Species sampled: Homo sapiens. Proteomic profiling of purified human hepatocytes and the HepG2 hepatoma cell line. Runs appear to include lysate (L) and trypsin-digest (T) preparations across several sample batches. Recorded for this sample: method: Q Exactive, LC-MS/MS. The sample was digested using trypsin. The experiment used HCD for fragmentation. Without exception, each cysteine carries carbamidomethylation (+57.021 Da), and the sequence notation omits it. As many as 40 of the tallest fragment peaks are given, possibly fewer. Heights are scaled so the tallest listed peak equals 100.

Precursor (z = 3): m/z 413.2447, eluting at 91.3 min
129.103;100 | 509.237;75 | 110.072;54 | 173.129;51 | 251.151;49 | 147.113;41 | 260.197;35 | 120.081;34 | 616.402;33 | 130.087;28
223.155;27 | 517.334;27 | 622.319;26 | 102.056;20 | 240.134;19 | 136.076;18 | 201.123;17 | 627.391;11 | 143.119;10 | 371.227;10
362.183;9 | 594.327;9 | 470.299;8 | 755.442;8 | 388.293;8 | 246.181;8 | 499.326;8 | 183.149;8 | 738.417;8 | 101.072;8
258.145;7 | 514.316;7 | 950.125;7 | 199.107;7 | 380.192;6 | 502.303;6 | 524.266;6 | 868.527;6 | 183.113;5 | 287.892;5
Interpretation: HLEEIVEKLK
Confidence: near certain, 99%
Chemical formula: C56H96N14O17 | Theoretical neutral mass: 1236.7078 Da | Share of listed intensity explained: 72% | Protein's organism: Homo sapiens | Observed mass: 1236.712 Da
Assigned peaks: immonium E (102.056) | immonium H (110.072) | y1-H2O (129.103) | y1-NH3 (130.087) | y1 (147.113) | a2 (223.155) | internal EK-H2O (240.134) | b2 (251.151) | internal EK (258.145) | y2 (260.197) | b3-H2O (362.183) | internal EKL (371.227) | b3 (380.192) | y3 (388.293) | internal IVEK (470.299) | y4-H2O (499.326) | b4 (509.237) | y4 (517.334) | a5 (594.327) | y5 (616.402) | b5 (622.319)